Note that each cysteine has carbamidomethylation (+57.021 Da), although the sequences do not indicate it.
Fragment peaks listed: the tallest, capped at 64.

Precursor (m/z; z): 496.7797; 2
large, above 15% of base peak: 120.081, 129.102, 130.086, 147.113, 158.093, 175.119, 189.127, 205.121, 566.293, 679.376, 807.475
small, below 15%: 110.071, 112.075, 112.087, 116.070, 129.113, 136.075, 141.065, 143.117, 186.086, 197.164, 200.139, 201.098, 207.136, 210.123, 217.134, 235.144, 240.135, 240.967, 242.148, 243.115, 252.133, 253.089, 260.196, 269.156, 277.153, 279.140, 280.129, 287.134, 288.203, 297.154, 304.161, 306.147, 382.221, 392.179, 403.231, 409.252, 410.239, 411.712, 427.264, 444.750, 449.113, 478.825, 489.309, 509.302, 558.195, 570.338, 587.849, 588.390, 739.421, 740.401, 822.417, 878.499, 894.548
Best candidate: NAKIYVER
Assignment confidence: very strong
Calculated mass: 991.5451 Da
Bond coverage: 7 of 7
Precursor neutral mass: 991.545 Da
Ion assignments: y1 (175.119) | y2 (304.161) | y3 (403.231) | y4 (566.293) | y5 (679.376) | y6 (807.475) | y7 (878.499) | b2 (186.086) | b4 (427.264) | y2-NH3 (287.134) | b3-NH3 (297.154) | b4-H2O (409.252) | b4-NH3 (410.239) | a2 (158.093) | internal AK (200.139) | internal IY (277.153) | internal YVE (392.179) | immonium R-NH3 (112.087) | immonium R (129.113) | immonium Y (136.075)

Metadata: Sample conditions: run type: standard. Which fragmentation method? HCD. Origin: chemical peptide synthesis.